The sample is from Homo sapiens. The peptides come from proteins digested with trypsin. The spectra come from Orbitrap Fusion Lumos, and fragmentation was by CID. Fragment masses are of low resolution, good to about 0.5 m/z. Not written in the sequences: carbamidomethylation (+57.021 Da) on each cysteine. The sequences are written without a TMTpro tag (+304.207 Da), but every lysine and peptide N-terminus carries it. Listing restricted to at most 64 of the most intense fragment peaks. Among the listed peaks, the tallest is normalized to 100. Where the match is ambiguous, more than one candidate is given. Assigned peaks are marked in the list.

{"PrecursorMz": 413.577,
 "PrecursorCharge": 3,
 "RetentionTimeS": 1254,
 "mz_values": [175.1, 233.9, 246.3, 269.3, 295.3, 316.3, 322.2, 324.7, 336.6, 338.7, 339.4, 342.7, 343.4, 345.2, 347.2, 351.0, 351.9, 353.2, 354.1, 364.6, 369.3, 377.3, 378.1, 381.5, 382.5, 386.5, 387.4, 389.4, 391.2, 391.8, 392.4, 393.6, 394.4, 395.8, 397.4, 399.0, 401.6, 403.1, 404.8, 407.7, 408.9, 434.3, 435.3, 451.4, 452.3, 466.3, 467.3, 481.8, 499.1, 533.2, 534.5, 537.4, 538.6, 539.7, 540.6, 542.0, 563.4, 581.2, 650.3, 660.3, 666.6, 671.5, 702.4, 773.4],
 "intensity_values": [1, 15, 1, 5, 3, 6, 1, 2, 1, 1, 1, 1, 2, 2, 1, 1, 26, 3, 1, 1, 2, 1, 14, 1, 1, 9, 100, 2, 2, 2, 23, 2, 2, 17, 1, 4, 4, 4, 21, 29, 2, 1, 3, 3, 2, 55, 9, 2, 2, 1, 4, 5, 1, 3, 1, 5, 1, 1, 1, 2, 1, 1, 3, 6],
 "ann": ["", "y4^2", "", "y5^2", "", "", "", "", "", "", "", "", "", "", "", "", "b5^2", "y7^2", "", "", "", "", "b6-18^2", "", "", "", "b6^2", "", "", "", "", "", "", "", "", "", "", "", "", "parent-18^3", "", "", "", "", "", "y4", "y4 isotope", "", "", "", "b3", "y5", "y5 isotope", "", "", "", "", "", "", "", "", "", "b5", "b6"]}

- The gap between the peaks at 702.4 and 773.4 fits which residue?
  That is a gap of 71.0, so it matches alanine (A) (residue mass 71.0).

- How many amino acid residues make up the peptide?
  10 residues in total.

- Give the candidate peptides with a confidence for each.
  ATGPAAPPPR (99%)

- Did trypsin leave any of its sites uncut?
  No site was missed.

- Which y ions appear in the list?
  y4, y5 and y7.

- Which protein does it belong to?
  Synemin (SYNM, O15061), residues 170 to 179.

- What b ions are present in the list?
  b3, b5 and b6.